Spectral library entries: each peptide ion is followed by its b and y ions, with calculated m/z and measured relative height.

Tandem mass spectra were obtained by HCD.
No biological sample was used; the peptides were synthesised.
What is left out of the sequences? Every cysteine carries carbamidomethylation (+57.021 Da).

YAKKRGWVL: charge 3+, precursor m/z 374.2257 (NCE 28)
132.10=999 (y1)
231.17=62 (y2)
235.11=173 (b2)
352.71=25 (b6++)
379.74=25 (y6++)
443.78=74 (y7++)
445.75=284 (b7++)
479.30=345 (y8++)
495.29=974 (b8++)
758.47=74 (y6)
890.50=99 (b7)

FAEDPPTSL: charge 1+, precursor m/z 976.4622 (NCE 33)
219.11=50 (b2)
219.13=20 (y2)
320.18=20 (y3)
348.16=20 (b3)
417.23=180 (y4)
463.18=40 (b4)
514.29=999 (y5)
560.24=30 (b5)
629.31=10 (y6)
657.29=20 (b6)
758.34=30 (b7)
845.37=40 (b8)

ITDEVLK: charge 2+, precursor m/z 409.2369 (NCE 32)
147.11=190 (y1)
215.14=100 (b2)
260.20=430 (y2)
330.17=10 (b3)
359.27=150 (y3)
459.21=40 (b4)
488.31=160 (y4)
558.28=50 (b5)
603.33=360 (y5)
704.38=999 (y6)

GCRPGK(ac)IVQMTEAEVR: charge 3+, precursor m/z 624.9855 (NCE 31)
175.12=250 (y1)
274.19=250 (y2)
349.67=609 (b6++)
352.68=50 (y6++)
374.16=180 (b3)
406.22=659 (b7++)
455.75=270 (b8++)
474.27=390 (y4)
519.78=180 (b9++)
585.30=70 (b10++)
603.31=370 (y5)
698.34=639 (b6)
704.36=999 (y6)
735.86=70 (b13++)
811.42=769 (b7)
835.40=959 (y7)
910.49=380 (b8)
963.46=899 (y8)
1038.55=90 (b9)
1062.52=340 (y9)

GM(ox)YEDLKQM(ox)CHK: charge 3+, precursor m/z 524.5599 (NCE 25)
147.11=10 (y1)
205.06=180 (b2)
368.13=30 (b3)
424.20=20 (y6++)
480.74=130 (y7++)
538.25=80 (y8++)
602.78=170 (y9++)
612.20=10 (b5)
684.31=999 (y10++)
719.30=20 (y5)

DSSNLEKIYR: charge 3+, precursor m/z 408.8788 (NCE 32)
175.12=999 (y1)
203.07=98 (b2)
290.18=98 (y4++)
338.18=619 (y2)
354.71=84 (y5++)
411.25=211 (y6++)
451.27=746 (y3)
468.27=239 (y7++)
511.79=422 (y8++)
555.30=169 (y9++)
579.36=802 (y4)
708.40=746 (y5)
821.49=338 (y6)
935.53=56 (y7)

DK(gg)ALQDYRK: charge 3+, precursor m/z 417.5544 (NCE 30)
147.11=90 (y1)
233.64=450 (y3++)
271.65=10 (b4++)
291.16=40 (y4++)
303.21=80 (y2)
355.19=170 (y5++)
358.17=110 (b2)
411.73=300 (y6++)
429.21=280 (b3)
447.25=999 (y7++)
466.28=569 (y3)
542.29=70 (b4)
568.31=60 (y8++)
581.30=639 (y4)
709.36=639 (y5)
822.45=190 (y6)
893.48=180 (y7)

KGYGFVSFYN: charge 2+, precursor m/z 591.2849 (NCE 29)
133.06=999 (y1)
296.12=509 (y2)
349.19=20 (b3)
370.19=10 (b7++)
406.21=20 (b4)
443.19=30 (y3)
530.22=30 (y4)
553.28=100 (b5)
629.29=20 (y5)
652.35=220 (b6)
739.38=180 (b7)
886.45=649 (b8)
1049.51=420 (b9)

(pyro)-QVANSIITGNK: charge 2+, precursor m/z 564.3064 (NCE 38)
147.11=230 (y1)
211.11=90 (b2)
261.16=210 (y2)
282.14=180 (b3)
318.18=519 (y3)
396.19=110 (b4)
419.22=999 (y4)
483.22=260 (b5)
532.31=779 (y5)
645.39=200 (y6)
732.43=280 (y7)
846.47=60 (y8)

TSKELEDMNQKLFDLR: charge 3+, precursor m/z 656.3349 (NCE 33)
175.12=100 (y1)
189.09=50 (b2)
288.20=999 (y2)
317.18=40 (b3)
396.24=30 (y6++)
402.19=10 (b7++)
403.23=60 (y3)
446.22=100 (b4)
517.29=30 (y8++)
524.73=10 (b9++)
550.30=160 (y4)
559.31=50 (b5)
582.81=90 (y9++)
640.33=60 (y10++)
663.38=310 (y5)
688.35=30 (b6)
704.85=80 (y11++)
709.35=10 (b12++)
761.39=160 (y12++)
791.48=140 (y6)
803.38=60 (b7)
825.91=180 (y13++)
840.40=90 (b14++)
889.96=80 (y14++)
919.54=40 (y7)
933.47=10 (y15++)
934.42=20 (b8)
1033.58=30 (y8)
1048.46=20 (b9)
1164.62=20 (y9)
1176.52=20 (b10)
1279.65=30 (y10)
1408.69=20 (y11)